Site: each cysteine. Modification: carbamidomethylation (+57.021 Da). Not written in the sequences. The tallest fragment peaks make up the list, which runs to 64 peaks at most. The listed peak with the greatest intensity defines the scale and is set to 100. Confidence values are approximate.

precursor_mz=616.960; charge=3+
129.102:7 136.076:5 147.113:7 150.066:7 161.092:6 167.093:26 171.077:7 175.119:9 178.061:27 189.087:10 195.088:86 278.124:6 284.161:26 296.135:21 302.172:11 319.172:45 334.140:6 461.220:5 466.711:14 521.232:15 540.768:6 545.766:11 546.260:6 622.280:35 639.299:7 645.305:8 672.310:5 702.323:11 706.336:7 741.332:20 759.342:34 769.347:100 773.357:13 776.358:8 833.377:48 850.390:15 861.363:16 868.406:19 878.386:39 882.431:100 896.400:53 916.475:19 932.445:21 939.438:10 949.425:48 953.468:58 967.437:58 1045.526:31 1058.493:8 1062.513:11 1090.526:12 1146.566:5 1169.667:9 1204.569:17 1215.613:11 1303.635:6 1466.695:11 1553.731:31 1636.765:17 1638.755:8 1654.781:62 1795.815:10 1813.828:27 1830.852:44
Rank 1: GHTSYVNHAIFTSDGSR
Confidence in the match: confident
Chemical formula: C79H117N25O27
Calculated monoisotopic mass: 1847.8551 Da
Explained intensity: 69%
Cleavages seen: 13 of 16
Observed mass: 1847.858 Da
Residues whose order the peaks leave open: G1-H2, S13-D14, G15-S16
Peak identities: 175.119 [y1 +R], 319.172 [y3 +GS], 521.232 [y5 +SD], 622.280 [y6 +T], 769.347 [y7 +F], 882.431 [y8 +I], 953.468 [y9 +A], 1090.526 [y10 +H], 545.766 [y10²⁺], 1204.569 [y11 +N], 1303.635 [y12 +V], 1466.695 [y13 +Y], 1553.731 [y14 +S], 1654.781 [y15 +T], 195.088 [b2 +GH], 296.135 [b3 +T], 759.342 [b7], 896.400 [b8 +H], 967.437 [b9 +A], 540.768 [b10²⁺ +I], 1636.765 [y15-H2O], 278.124 [b3-H2O], 741.332 [b7-H2O], 878.386 [b8-H2O], 949.425 [b9-H2O], 1062.513 [b10-H2O], 167.093 [a2], 868.406 [a8], 939.438 [a9], 161.092 [int. TS-CO], 171.077 [int. TS-H2O], 189.087 [int. TS], 136.076 [Y immonium]

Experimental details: The biological source of the sample is Arabidopsis thaliana. Conditions of this sample: strain: Col-0; material: root; treatment: biotin 150 µM, 1 h; extract: streptavidin pull-down of biotinylated proteins. The proteins had been digested by trypsin. Data were collected on Q Exactive HF. Note that fragments of known charge are reported as if singly charged.